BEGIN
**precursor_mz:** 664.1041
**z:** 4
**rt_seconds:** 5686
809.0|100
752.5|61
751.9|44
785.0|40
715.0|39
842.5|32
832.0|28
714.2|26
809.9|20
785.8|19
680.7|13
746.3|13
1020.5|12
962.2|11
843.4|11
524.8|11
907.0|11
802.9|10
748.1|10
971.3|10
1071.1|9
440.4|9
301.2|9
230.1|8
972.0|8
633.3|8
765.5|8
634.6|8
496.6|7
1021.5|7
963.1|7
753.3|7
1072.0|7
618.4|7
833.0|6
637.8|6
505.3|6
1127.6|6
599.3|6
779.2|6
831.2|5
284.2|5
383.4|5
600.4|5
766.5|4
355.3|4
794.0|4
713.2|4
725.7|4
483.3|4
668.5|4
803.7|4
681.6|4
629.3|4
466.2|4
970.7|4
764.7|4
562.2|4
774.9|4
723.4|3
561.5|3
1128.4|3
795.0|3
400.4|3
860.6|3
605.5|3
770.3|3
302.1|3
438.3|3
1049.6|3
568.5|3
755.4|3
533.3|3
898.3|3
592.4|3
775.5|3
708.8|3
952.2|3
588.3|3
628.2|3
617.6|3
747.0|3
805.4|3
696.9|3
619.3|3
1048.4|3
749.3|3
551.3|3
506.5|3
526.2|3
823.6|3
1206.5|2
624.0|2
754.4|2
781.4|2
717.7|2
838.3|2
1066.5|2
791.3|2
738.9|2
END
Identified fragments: 505.3: y4; 618.4: y5; 765.5: y6; 524.8: y8^2; 842.5: y14^2; 907.0: y15^2; 971.3: y16^2; 1020.5: y17^2; 1071.1: y18^2; 752.5: y19^3; 809.0: y21^3; 230.1: b2; 301.2: b3; 962.2: y16-H2O^2; 680.7: y17^3 or b13-NH3^2; 785.0: y13-H2O^2 or y20^3; 619.3: y5 isotope; 766.5: y6 isotope
Candidate sequences:
1. TQAVLTVQEPHDGTQPWFISK[Label:13C(6)15N(2)]PR[Label:13C(6)15N(4)] [99%]
Modified residues: a heavy SILAC label on K21 and a heavy SILAC label on R23
Matched intensity: 41%
Backbone bonds with an ion: 12 of 22
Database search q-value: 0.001
Observed mass: 2652.387 Da
Order taken from the database: T1-Q2, P10-Q15, P16-W17, S20-R23

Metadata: Sampled organism(s): Homo sapiens. The sample: strain: RPE-1; material: cell lysate; extract: GFP nanotrap immunoprecipitation; silac channels: GFP (light), GFP-SNX3 (medium), GFP-SNX12 (heavy). Proteolytic enzyme: trypsin. Tandem mass spectra were obtained on LTQ Orbitrap Velos by means of CID fragmentation. MS2 resolution: low (0.5 m/z tolerance).